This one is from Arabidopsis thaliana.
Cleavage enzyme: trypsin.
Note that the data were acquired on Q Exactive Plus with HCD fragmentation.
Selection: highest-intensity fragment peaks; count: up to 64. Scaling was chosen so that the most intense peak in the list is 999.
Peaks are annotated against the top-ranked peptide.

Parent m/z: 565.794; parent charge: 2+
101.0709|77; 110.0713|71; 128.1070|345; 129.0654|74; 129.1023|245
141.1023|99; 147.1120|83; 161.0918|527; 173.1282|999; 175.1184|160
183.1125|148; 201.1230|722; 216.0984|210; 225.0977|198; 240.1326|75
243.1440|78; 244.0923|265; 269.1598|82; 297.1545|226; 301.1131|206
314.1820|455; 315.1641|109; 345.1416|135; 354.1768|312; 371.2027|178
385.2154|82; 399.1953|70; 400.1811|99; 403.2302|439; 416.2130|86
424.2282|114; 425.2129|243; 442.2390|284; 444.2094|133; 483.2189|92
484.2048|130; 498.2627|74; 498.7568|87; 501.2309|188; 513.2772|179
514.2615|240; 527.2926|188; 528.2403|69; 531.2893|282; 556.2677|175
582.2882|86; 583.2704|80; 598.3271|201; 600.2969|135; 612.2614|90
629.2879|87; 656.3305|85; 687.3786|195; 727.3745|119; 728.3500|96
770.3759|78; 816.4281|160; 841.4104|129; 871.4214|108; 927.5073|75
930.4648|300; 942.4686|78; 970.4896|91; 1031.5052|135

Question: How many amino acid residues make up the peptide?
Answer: The peptide is 10 residues long.

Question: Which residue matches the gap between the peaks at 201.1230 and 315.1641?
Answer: Measured gap 114.0411 versus residue mass 114.0429: a match to asparagine (N).

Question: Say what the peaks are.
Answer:
161.0918 → y2 +AA
403.2302 → y3 +K(gg)
531.2893 → y4 +Q
687.3786 → y6 +GV
816.4281 → y7 +E
930.4648 → y8 +N
1031.5052 → y9 +T
201.1230 → b2 +VT
315.1641 → b3 +N
444.2094 → b4 +E
501.2309 → b5 +G
600.2969 → b6 +V
728.3500 → b7 +Q
970.4896 → b8 +K(gg)
513.2772 → y4-H2O
514.2615 → y4-NH3
183.1125 → b2-H2O
297.1545 → b3-H2O
483.2189 → b5-H2O
484.2048 → b5-NH3
582.2882 → b6-H2O
583.2704 → b6-NH3
173.1282 → a2
416.2130 → a4
216.0984 → internal-TN
244.0923 → internal-NE
301.1131 → internal-NEG
314.1820 → internal-K(gg)A
345.1416 → internal-TNE
371.2027 → internal-QK(gg)
400.1811 → internal-NEGV
442.2390 → internal-QK(gg)A
527.2926 → internal-GVQK(gg)
101.0709 → Imm-Q

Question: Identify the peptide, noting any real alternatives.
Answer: VTNEGVQK(gg)AA (very high)

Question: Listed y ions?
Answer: y2, y3, y4, y6, y7, y8 and y9.